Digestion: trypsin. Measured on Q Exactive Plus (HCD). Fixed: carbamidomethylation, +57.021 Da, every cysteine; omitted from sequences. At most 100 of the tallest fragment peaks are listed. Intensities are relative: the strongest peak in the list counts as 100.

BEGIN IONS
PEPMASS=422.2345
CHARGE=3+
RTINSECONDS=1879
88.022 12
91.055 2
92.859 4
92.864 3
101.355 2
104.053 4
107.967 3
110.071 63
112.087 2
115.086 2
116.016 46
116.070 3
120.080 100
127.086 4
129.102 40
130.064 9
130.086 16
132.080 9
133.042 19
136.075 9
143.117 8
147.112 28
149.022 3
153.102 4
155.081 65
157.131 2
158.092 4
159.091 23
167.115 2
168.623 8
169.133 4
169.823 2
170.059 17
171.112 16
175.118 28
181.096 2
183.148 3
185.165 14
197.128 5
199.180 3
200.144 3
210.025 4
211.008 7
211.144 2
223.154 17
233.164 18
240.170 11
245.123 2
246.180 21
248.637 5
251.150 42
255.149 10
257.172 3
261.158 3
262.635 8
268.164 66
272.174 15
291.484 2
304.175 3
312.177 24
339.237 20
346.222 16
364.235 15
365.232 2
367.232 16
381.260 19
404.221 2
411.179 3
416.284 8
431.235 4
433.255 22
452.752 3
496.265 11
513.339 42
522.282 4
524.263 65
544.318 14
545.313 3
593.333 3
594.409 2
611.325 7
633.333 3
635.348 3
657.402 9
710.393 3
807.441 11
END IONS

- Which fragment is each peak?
  147.112 is y1, 246.180 is y2, 416.284 is y4, 513.339 is y5, 257.172 is y5++, 251.150 is b2, 364.235 is b3, 524.263 is b4, 262.635 is b4++, 129.102 is y1-H2O, 130.086 is y1-NH3, 346.222 is b3-H2O, 223.154 is a2, 496.265 is a4, 268.164 is int PGL, 367.232 is int PGLV, 104.053 is immonium M, 110.071 is immonium H, 133.042 is immonium C(cam)

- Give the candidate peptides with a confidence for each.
    HLLCPMPGLVK, 99%

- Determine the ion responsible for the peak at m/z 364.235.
  The peak at m/z 364.235 is assigned to b3, which represents the first 3 residues (HLL), charge 1+.

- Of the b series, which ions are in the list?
  b2, b3 and b4.